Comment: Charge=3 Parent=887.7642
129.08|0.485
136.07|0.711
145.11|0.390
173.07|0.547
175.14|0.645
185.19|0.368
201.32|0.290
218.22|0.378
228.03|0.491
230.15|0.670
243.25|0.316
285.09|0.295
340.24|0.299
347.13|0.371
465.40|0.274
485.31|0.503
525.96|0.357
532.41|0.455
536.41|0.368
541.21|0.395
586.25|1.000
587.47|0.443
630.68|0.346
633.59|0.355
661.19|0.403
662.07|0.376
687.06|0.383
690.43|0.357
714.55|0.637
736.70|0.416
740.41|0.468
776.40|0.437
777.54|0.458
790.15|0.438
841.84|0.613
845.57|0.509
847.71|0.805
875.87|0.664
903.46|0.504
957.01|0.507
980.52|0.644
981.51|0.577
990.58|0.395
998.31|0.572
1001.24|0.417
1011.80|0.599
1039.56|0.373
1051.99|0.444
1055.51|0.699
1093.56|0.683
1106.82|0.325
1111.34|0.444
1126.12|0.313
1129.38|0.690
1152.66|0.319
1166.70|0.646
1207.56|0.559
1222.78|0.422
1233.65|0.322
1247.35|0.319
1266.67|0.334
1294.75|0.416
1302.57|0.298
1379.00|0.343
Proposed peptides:
1. [Acetyl]-ATGGYRTSSGLGGSTTDFLEEWKAK (0.98)
Chemical formula: C116H177N31O41 | Precursor error: -0.4 ppm | Matched intensity: 26% | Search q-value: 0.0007 | Neutral mass: 2660.271 Da
Peak labels:
y2: 218.22
y4: 532.41
y5: 661.19
y7: 903.46
y10: 1266.67
y15++: 841.84
y18++: 957.01
b10: 980.52
b11: 1093.56
b13: 1207.56
b14: 1294.75
b20++: 1001.24
b23++: 1222.78
y1-H2O: 129.08
y2-NH3: 201.32
immonium Y: 136.07

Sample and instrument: This one is from Homo sapiens. Protein digestion was performed with trypsin. Peptides were fragmented with HCD and the spectra were recorded on Orbitrap Fusion. MS2 resolution: low (0.5 m/z tolerance).